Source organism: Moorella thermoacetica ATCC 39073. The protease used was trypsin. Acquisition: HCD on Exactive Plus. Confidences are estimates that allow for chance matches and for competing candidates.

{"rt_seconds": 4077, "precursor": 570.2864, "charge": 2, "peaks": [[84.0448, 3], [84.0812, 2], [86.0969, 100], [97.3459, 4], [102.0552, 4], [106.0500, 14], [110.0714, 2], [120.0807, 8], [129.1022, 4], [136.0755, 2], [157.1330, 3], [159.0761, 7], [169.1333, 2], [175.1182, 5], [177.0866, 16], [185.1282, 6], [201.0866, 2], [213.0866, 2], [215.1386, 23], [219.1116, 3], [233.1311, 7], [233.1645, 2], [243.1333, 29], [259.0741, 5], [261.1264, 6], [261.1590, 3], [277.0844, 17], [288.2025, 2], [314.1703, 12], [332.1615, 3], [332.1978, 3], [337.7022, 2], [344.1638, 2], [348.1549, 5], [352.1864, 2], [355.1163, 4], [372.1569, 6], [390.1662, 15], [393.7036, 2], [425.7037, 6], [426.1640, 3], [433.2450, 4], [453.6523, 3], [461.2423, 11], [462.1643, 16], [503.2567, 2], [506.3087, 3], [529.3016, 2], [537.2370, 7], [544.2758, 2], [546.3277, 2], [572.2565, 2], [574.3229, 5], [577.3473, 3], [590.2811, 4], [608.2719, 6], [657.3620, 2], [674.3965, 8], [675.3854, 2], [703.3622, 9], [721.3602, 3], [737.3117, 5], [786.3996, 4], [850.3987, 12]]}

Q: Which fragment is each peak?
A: immonium L/I at 86.10, b2 at 243.13, a2 at 215.14, internal EM(+15.99) at 277.08, y2 at 177.09, internal LEM(+15.99) at 390.17, y1 at 106.05, b3 at 314.17, b7 at 850.40, b4 at 461.24, b6 at 703.36, immonium F at 120.08, internal FLEM(+15.99) at 537.24, internal M(+15.99)I-28 at 233.13, y2-18 at 159.08, internal LEM(+15.99)-18 at 372.16, internal IA at 185.13, internal M(+15.99)I at 261.13, b5 at 574.32, internal EM(+15.99)-18 at 259.07, internal EAF at 348.15, a4 at 433.25, b7-64 at 786.40, immonium E at 102.06, internal IA-28 at 157.13, internal FL at 261.16, internal M(+15.99)IA at 332.16, internal AF at 219.11, internal AFL at 332.20, immonium E-18 at 84.04, a5 at 546.33, internal FL-28 at 233.16, internal EA at 201.09

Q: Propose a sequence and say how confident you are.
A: IEAFLEM(+15.99)IAS (confident, 99%)

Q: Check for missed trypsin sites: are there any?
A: Zero missed sites.

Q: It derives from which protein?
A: 2-hydroxyglutaryl-CoA dehydratase, D-component (Moth_1418, Q2RIK8), residues 427 to 436; the same sequence is also encoded elsewhere (other genes: 1).

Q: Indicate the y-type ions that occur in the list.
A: y1 and y2.